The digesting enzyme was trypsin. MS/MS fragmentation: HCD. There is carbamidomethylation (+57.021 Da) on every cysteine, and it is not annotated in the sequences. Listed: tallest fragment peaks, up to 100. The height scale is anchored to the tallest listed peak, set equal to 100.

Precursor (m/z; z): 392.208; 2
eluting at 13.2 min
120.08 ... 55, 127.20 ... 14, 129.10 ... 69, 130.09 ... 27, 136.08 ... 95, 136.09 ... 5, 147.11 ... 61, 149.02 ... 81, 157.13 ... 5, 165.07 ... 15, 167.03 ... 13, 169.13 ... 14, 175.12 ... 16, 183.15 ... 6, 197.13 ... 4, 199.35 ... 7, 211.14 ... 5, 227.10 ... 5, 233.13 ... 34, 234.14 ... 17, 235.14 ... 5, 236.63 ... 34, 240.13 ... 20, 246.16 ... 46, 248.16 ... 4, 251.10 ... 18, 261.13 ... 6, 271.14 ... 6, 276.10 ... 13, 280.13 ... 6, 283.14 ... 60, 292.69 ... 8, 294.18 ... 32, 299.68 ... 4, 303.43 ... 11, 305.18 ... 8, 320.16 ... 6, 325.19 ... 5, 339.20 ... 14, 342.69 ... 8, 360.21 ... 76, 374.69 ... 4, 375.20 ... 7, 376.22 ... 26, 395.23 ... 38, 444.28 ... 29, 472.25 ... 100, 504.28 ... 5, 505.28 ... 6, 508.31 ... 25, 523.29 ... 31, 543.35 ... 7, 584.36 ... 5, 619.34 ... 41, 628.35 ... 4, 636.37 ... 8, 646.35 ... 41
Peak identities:
| m/z | ion |
|---|---|
| 147.11 | y1 |
| 248.16 | y2 |
| 305.18 | y3 |
| 376.22 | y4 |
| 523.29 | y5 |
| 636.37 | y6 |
| 261.13 | b2 |
| 129.10 | y1-H2O |
| 130.09 | y1-NH3 |
| 505.28 | y5-H2O |
| 619.34 | y6-NH3 |
| 197.13 | b2-CH4SO |
| 472.25 | b5-CH4SO |
| 233.13 | a2 |
| 360.21 | p-CH4SO^2 |
| 120.08 | immonium F |
Leading candidate: M[+15.9949]LFAGTK (medium); else M[+15.9949]IAFGTK (very low)
Neutral mass: 782.401 Da